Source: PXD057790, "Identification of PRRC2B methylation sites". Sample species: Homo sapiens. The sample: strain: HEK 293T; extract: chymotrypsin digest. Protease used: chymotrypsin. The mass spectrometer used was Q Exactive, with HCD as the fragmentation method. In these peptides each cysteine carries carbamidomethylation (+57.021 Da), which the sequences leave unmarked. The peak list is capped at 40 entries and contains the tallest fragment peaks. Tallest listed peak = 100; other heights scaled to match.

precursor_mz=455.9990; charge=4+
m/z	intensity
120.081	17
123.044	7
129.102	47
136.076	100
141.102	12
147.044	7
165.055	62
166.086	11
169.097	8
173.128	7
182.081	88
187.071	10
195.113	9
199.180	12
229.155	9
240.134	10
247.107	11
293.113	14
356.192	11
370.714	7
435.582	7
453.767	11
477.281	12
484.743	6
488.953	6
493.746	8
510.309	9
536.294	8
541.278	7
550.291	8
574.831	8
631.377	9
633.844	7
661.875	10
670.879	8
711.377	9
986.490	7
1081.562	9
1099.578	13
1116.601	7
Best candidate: EKSRLDQELKLIGEY
Certainty: 0.90
Elemental formula: C80H133N21O27; Protein: Small ribosomal subunit protein uS4 (RPS9, P46781); Location: 21-35; Observed mass: 1819.967 Da
Fragment ions: 182.081 y1+; 986.490 b8+; 493.746 b8++; 1099.578 b9+; 550.291 b9++; 670.879 b11++; 293.113 y2-H2O+; 240.134 b2-H2O+; 711.377 b6-H2O+; 356.192 b6-H2O++; 484.743 b8-H2O++; 1081.562 b9-H2O+; 661.875 b11-H2O++; 187.071 int(GE); 136.076 immonium Y